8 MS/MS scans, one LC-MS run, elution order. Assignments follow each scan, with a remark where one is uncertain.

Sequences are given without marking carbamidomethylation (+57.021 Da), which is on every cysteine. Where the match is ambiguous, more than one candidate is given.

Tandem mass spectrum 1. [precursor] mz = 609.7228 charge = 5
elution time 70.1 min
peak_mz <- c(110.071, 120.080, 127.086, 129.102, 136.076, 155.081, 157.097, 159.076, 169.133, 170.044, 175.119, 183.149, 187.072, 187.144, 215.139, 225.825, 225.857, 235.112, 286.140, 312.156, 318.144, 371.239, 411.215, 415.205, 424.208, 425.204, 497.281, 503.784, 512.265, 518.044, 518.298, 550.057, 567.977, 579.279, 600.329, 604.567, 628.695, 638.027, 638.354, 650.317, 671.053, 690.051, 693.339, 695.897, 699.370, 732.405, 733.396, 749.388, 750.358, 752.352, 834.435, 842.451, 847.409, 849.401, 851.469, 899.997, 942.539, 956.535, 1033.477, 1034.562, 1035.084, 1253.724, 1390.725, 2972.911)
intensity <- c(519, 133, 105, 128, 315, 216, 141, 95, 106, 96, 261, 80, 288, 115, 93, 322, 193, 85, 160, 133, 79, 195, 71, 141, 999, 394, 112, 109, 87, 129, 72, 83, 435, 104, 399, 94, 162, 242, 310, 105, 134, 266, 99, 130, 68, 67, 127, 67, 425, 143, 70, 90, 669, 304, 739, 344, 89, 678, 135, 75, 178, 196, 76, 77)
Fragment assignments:
y1 +R 175.119
y3 +PV 371.239
b4 497.281
b12 1253.724
b13 2+ +H 695.897
b16 2+ +PVD 851.469
b16 3+ 567.977
b17 2+ +P 899.997
b17 3+ 600.329
b18 2+ +I 956.535
b18 3+ 638.027
b19 3+ +V 671.053
b20 2+ +G 1034.562
b20 3+ 690.051
b16-H2O 2+ 842.451
int VGE 286.140
int PVD 312.156
int PGY 318.144
imm. H 110.071
imm. Y 136.076
Ranking: {"RKPDGTTTLGLLHPVDPIVGEPGYCPVR": 0.90}
Chemical formula: C135H218N38O40S
Mass error: -4.5 ppm
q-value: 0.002
From protein: Bromodomain-containing protein 7 (BRD7, Q9NPI1)

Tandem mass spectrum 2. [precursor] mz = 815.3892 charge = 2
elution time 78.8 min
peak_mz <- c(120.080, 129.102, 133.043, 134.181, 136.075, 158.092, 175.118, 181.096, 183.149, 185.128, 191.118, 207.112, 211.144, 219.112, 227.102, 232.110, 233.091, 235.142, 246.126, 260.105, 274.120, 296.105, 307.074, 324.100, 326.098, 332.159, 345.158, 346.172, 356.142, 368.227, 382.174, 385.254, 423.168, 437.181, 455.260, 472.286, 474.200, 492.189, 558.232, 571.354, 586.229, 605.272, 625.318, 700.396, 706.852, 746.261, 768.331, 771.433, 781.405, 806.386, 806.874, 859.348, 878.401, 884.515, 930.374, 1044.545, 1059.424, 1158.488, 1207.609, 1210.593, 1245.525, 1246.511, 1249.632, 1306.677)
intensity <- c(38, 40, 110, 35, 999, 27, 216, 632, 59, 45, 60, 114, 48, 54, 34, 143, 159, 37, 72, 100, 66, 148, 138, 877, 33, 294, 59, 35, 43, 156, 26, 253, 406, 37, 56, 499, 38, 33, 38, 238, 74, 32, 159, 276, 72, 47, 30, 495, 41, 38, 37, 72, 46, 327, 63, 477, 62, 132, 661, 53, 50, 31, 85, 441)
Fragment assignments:
y1 +R 175.118
y3 +PL 385.254
y4 +S 472.286
y5 +V 571.354
y6 +E 700.396
y7 +A 771.433
y8 +L 884.515
y9 +C 1044.545
y10 +Y 1207.609
y11 +V 1306.677
b2 +YC 324.100
b3 +V 423.168
b4 +Y 586.229
b5 +C 746.261
b6 +L 859.348
b7 +A 930.374
b8 +E 1059.424
b9 +V 1158.488
b10 +S 1245.525
y1-NH3 158.092
y3-NH3 368.227
y4-NH3 455.260
a2 296.105
a4 558.232
precursor-H2O 2+ 806.386
precursor-NH3 2+ 806.874
int PL-CO 183.149
int LA 185.128
int PL 211.144
int CV-CO 232.110
int CL-CO 246.126
int CV 260.105
int CL 274.120
int CLA 345.158
int YCL 437.181
int CLAE 474.200
imm. C(cam) 133.043
imm. Y 136.075
Ranking: {"YCVYCLAEVSPLR": 0.99}
Chemical formula: C72H112N18O21S2
Mass error: -3.2 ppm
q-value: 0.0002
From protein: Transcriptional adapter 2-beta (TADA2B, Q86TJ2)

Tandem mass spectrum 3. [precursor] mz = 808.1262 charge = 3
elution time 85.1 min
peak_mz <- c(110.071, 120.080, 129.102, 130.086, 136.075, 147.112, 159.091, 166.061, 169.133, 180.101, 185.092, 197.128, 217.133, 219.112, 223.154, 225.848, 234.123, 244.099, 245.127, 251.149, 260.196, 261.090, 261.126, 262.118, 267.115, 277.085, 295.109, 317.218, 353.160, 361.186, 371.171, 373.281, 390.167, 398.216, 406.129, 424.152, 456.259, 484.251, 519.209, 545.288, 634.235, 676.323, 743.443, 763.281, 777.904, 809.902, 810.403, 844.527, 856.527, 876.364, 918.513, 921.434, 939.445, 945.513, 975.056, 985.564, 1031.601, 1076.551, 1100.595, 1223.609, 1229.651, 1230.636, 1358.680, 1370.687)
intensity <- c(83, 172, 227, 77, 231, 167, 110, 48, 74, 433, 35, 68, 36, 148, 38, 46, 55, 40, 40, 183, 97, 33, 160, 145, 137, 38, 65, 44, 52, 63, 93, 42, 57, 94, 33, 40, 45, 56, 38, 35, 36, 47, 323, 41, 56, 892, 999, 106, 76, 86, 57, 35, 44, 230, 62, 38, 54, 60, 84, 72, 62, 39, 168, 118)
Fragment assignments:
y1 +K 147.112
y15 2+ 918.513
y16 2+ +L 975.056
y17 2+ +L 1031.601
b2 +FN 262.118
b3 +V 361.186
y1-H2O 129.102
y1-NH3 130.086
b4-H2O 456.259
a2 234.123
imm. H 110.071
imm. F 120.080
imm. Y 136.075
Ranking: {"FNVLLTTYEYIIKDKHILAK": 0.90}
Chemical formula: C116H184N26O30
Mass error: -4.3 ppm
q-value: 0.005

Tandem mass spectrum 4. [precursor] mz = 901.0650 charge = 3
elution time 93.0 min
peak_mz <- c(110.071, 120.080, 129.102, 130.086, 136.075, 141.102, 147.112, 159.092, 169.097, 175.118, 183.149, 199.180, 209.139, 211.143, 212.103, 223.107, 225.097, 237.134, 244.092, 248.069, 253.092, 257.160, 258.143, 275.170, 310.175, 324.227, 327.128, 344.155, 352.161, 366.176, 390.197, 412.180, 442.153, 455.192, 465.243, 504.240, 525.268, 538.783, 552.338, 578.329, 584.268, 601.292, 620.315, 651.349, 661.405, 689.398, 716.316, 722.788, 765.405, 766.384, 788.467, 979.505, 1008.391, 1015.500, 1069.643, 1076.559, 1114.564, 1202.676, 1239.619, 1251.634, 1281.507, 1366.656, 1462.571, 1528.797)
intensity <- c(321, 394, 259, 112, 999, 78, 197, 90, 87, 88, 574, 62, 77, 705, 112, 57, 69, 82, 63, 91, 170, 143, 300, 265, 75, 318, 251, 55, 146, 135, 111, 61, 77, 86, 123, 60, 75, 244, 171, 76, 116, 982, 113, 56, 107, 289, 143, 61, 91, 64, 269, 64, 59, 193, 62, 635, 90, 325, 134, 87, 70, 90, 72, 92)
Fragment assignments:
y1 +K 147.112
y2 +Y 310.175
y8 979.505
y9 +P 1076.559
y9 2+ 538.783
y10 +Y 1239.619
y10 2+ 620.315
b2 +SC 248.069
b9 1008.391
b13 1462.571
y1-H2O 129.102
y1-NH3 130.086
b12-H2O 1281.507
int PAEN 412.180
int GFSY 455.192
int PAENL 525.268
imm. F 120.080
imm. Y 136.075
Ranking: {"SCETSSQDLGFSYYPAENLIEYK": 0.90}
Chemical formula: C119H173N27O43S
Mass error: -6.3 ppm
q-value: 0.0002
From protein: PHD finger protein 10 (PHF10, Q8WUB8)

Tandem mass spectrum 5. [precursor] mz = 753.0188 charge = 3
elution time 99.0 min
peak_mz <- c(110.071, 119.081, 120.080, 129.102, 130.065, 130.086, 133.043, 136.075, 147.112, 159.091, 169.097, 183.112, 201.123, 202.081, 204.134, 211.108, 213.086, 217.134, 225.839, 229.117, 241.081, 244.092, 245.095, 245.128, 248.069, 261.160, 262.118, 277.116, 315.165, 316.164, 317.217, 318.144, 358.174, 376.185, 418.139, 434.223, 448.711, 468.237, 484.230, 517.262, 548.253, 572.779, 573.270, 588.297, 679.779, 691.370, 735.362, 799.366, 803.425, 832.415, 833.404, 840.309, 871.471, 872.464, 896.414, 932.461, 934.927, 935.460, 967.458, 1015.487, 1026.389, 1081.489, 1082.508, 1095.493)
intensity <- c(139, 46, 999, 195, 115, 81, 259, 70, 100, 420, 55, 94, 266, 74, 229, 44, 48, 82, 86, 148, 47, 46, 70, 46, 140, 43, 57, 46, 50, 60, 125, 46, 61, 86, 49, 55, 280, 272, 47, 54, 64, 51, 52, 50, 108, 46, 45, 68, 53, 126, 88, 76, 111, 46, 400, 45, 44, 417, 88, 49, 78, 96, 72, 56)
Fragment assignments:
y1 +K 147.112
y2 +G 204.134
y3 +L 317.217
y6 +TCI 691.370
y8 +PM(ox) 935.460
y8 2+ 468.237
y9 +C 1095.493
y9 2+ 548.253
b2 +EV 229.117
b3 +F 376.185
b7 803.425
b8 +E 932.461
y1-H2O 129.102
y1-NH3 130.086
y8-CH4SO 871.471
b2-H2O 211.108
b3-H2O 358.174
a2 201.123
int SN 202.081
int PM(ox) 245.095
int FL 261.160
int LSN 315.165
imm. F 120.080
imm. C(cam) 133.043
Ranking: {"EVFLSNLEETCPM(ox)TCILGK": 0.99}
Chemical formula: C96H157N23O33S3
Mass error: -5.8 ppm
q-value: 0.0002
From protein: Protein polybromo-1 (PBRM1, Q86U86)
Probable co-eluting peptide: SCSTFEQWFNAPFAM(ox)TGEK, charge 3, m/z 751.99; its peaks: b2 248.069, y4 434.223, y7 799.366, y8 896.414, b8 1026.389, y10 1081.489

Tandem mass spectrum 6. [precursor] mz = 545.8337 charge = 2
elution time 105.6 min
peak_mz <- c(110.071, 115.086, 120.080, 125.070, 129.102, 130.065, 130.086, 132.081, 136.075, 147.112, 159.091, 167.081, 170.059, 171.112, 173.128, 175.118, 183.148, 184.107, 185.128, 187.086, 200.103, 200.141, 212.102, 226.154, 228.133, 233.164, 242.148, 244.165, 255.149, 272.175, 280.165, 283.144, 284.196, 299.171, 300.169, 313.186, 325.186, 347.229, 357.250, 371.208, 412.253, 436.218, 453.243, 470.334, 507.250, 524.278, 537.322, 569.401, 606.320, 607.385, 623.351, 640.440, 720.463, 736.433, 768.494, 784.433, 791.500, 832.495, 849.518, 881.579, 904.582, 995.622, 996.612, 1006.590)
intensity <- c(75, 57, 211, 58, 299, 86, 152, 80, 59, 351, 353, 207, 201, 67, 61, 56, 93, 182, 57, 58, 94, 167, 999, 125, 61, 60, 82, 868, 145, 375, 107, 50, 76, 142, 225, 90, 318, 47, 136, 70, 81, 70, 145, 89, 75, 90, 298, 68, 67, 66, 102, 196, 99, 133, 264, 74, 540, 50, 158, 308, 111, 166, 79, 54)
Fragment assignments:
y1 +K 147.112
y3 +SL 347.229
y5 +FL 607.385
y6 +L 720.463
y7 +A 791.500
y8 +L 904.582
b2 +WL 300.169
b3 +A 371.208
y1-H2O 129.102
y1-NH3 130.086
a2 272.175
precursor-NH3 2+ 537.322
imm. F 120.080
imm. W 159.091
Ranking: {"WLALFLSLK": 0.99}
Chemical formula: C56H87N11O11
Mass error: -5.3 ppm
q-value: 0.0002
From protein: Chromatin-remodeling ATPase INO80 (INO80, Q9ULG1)

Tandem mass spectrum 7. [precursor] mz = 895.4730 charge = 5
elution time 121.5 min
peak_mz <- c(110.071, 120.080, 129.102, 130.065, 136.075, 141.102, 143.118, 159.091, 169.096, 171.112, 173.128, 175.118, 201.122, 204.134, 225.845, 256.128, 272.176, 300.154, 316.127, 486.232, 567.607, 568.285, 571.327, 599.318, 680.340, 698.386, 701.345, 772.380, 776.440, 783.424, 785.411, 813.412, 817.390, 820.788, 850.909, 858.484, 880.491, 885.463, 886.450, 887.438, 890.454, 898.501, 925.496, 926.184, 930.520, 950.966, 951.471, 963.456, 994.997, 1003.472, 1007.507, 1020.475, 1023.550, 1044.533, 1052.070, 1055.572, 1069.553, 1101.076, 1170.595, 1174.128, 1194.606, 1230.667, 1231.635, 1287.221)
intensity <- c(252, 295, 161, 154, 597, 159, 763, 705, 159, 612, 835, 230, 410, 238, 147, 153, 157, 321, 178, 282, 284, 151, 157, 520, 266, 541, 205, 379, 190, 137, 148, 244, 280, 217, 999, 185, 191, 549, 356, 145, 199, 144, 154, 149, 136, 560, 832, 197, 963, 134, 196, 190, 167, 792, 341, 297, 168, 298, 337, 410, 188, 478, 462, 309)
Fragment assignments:
y1 +R 175.118
y5 680.340
y6 +H 817.390
y7 +W 1003.472
y14 2+ 850.909
y14 3+ 567.607
y16 2+ +IS 950.966
y17 2+ +I 1007.507
b2 +TV 201.122
b17 2+ 930.520
b18 2+ +W 1023.550
b19 2+ +G 1052.070
b21 2+ +PF 1174.128
b22 2+ +L 1230.667
b22 3+ 820.788
b23 2+ +I 1287.221
b23 3+ 858.484
a2 173.128
int SPA 256.128
int AERE 486.232
imm. H 110.071
imm. F 120.080
imm. W 159.091
y16 2+ isotope 951.471
Ranking: {"TVQSIALLAHLAERENIWGPFLIISPASTLNNWHQEFTR": 0.90}
Chemical formula: C205H314N56O57
Mass error: -2.4 ppm
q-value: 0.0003
From protein: Chromatin-remodeling ATPase INO80 (INO80, Q9ULG1)

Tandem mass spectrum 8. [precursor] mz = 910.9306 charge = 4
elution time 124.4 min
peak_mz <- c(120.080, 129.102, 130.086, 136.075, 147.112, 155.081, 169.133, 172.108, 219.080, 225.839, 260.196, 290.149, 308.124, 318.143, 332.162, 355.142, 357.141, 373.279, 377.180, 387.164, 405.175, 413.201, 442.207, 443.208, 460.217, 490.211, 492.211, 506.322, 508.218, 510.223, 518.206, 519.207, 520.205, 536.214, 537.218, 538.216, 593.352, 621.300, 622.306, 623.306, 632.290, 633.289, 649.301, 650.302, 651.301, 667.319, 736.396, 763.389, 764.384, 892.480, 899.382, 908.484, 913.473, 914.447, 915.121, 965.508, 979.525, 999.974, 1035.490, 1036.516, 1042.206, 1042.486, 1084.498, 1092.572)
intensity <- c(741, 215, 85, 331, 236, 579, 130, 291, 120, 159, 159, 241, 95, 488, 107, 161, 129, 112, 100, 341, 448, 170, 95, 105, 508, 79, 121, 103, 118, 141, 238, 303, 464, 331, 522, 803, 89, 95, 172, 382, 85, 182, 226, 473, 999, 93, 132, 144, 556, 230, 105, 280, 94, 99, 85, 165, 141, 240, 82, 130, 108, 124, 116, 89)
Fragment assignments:
y1 +K 147.112
y17 2+ 999.974
y18 2+ +A 1035.490
b8 899.382
y1-H2O 129.102
y1-NH3 130.086
y11-NH3 2+ 667.319
imm. F 120.080
imm. Y 136.075
Ranking: {"DPSAFFSFPVTDFIAPGYSMIIKHPM(ox)DFSTMK": 0.25, "DPSAFFSFPVTDFIAPGYSM(ox)IIKHPMDFSTMK": 0.20, "DPSAFFSFPVTDFIAPGYSMIIKHPMDFSTM(ox)K": 0.10, "other": 0.45}
The doubt is over which residue is modified.

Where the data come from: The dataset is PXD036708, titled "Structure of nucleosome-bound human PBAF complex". The sample is from Homo sapiens. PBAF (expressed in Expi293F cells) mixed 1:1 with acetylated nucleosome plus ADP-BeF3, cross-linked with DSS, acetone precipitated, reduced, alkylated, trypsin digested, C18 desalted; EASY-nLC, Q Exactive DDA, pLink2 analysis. Recorded for this sample: strain: Expi293F; material: purified recombinant PBAF complex bound to acetylated nucleosome; treatment: DSS cross-linking with ADP-BeF3. Digested with trypsin. Spectra were acquired by HCD fragmentation; the instrument was Q Exactive.